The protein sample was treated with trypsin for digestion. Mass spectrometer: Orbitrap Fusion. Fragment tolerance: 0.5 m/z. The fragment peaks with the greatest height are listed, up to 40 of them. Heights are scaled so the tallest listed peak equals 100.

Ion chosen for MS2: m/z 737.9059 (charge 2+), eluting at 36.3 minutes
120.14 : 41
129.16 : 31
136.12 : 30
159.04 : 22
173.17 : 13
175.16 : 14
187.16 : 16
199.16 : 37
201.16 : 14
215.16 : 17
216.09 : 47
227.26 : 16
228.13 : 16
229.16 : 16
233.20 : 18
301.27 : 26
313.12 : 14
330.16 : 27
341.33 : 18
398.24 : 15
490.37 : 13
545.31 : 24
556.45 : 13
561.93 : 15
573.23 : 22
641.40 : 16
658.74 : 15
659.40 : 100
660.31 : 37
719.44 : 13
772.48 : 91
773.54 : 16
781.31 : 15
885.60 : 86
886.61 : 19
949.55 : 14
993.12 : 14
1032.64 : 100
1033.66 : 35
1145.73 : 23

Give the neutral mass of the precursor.
Neutral mass = 2 × (m/z − 1.00728) = 1473.797 Da.

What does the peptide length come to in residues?
13 residues long.

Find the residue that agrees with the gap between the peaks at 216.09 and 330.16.
A difference of 114.07 is observed; it matches asparagine (N), residue mass 114.04.

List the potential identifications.
TNNLFILPASQTR
Chance of being right: 99%

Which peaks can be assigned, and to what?
imm. F 120.14, y1 175.16, b2-NH3 199.16, b2 216.09, b3-NH3 313.12, b3 330.16, y5-NH3 545.31, b5-NH3 573.23, y6-H2O 641.40, y6 659.40, y6 isotope 660.31, y7 772.48, y7 isotope 773.54, y8 885.60, y8 isotope 886.61, y9 1032.64, y9 isotope 1033.66, y10 1145.73

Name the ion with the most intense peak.
m/z 659.40, ion y6, the last 6 residues (PASQTR), charge 1+.

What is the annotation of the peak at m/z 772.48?
You are looking at y7 at m/z 772.48, which corresponds to the last 7 residues (LPASQTR), charge 1+.

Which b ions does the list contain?
b2 and b3.

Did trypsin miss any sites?
None present.